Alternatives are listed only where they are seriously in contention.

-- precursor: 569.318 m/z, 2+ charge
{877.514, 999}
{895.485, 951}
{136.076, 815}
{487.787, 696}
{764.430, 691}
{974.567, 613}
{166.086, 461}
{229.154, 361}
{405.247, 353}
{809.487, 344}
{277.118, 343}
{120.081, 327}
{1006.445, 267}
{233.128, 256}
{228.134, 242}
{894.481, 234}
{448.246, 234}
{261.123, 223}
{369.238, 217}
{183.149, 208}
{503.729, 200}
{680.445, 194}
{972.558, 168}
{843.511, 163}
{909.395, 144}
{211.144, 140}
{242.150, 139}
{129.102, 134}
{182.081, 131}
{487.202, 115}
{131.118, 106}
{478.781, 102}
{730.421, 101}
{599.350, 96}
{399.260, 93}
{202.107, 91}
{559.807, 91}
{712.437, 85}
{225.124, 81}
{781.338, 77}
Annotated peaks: {"166.09": "y1", "764.43": "y6", "877.51": "y7", "974.57": "y8", "487.79": "y8++", "261.12": "b2", "730.42": "b6", "843.51": "b7", "972.56": "b8", "277.12": "y2-H2O", "478.78": "y8-H2O++", "233.13": "a2", "183.15": "internal PI-CO", "211.14": "internal PI", "680.45": "internal PITRVI", "120.08": "imm(F)", "136.08": "imm(Y)"}
Likeliest peptide: YPITRVIEF
Reliability: very strong, 99%
Competing matches: none in contention
Mods: none
Formula: C55H84N12O14
Share of listed intensity explained: 58%
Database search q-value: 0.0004
Neutral mass: 1136.621 Da

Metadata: Taxonomy: Homo sapiens. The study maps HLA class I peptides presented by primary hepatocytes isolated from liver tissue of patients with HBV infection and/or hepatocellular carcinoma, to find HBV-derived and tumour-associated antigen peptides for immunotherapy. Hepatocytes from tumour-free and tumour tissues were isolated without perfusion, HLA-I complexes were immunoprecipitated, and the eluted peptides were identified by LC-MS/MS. Recorded for this sample: extract: HLA-I bound peptides (immunoprecipitation). A protease was not used on the sample before the peptides were measured. The fragmentation method was HCD, and the measurements were made on Orbitrap Fusion Lumos.